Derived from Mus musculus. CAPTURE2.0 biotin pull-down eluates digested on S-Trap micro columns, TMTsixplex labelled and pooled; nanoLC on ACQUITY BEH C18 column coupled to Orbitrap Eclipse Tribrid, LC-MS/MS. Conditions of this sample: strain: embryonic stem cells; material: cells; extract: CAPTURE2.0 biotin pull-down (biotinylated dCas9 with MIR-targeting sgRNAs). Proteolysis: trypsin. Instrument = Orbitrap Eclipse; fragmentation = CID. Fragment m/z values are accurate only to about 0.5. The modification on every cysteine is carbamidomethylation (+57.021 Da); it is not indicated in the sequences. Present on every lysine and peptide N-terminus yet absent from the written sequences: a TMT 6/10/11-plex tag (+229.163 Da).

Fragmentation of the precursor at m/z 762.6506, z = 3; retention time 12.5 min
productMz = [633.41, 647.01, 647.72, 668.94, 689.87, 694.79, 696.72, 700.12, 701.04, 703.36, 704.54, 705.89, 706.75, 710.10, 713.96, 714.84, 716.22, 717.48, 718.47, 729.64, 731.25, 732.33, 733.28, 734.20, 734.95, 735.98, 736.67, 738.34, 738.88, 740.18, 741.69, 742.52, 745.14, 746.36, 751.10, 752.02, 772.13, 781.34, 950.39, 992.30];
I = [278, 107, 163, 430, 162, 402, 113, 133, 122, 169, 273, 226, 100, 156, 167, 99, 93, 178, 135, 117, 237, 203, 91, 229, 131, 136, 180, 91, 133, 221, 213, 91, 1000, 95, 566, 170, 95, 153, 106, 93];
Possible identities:
- ENDTDSEDNSSETSNQER	about even, 60%
Neutral mass: 2284.930 Da
What each peak is:
- 633.41: y5
- 668.94: b10^2
- 734.20: y6
- 950.39: y8